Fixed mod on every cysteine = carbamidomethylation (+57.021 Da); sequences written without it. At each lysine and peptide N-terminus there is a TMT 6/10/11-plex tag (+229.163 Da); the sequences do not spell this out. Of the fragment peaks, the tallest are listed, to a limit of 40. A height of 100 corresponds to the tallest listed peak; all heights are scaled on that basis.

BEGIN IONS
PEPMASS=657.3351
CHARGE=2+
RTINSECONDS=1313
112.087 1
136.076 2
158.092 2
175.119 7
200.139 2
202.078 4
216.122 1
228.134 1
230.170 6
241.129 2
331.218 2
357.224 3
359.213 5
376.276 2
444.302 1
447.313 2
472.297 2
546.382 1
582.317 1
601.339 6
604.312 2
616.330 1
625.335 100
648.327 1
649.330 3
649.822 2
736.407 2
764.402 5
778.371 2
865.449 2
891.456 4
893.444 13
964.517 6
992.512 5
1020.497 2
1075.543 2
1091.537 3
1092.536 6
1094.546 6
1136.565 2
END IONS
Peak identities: 175.119: y1 +R, 359.213: b1 +E, 472.297: b2 +I, 601.339: b3 +E, 764.402: b4 +Y, 893.444: b5 +E, 992.512: b6 +V, 158.092: y1-NH3, 357.224: y3-CH4SO, 649.330: y5-CH4SO, 778.371: y6-CH4SO, 891.456: y7-CH4SO, 1075.543: b7-CH4SO, 331.218: a1, 444.302: a2, 736.407: a4, 865.449: a5, 964.517: a6, 625.335: prec-CH4SO++, 648.327: prec-H2O++, 112.087: immonium R-NH3, 136.076: immonium Y, 230.170: cleaved tag
Rank 1: EIEYEVM(ox)R, 99%
Mods: oxidation on M7
Intensity explained: 81%
Backbone bonds with an ion: 7 of 7
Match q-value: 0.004
Residues whose order the peaks leave open: none

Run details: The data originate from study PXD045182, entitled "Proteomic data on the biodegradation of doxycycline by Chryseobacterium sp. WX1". The sample was taken from Chryseobacterium sp. P567. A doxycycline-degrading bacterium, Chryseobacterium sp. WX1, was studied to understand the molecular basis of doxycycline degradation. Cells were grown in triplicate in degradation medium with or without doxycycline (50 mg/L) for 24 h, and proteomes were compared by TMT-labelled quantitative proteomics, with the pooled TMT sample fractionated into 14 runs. Sample conditions: strain: WX1; material: cells; time: 24 h; medium: doxycycline degradation medium. The sample was digested using trypsin. Tandem mass spectra were obtained on Orbitrap Exploris 480 by means of HCD fragmentation.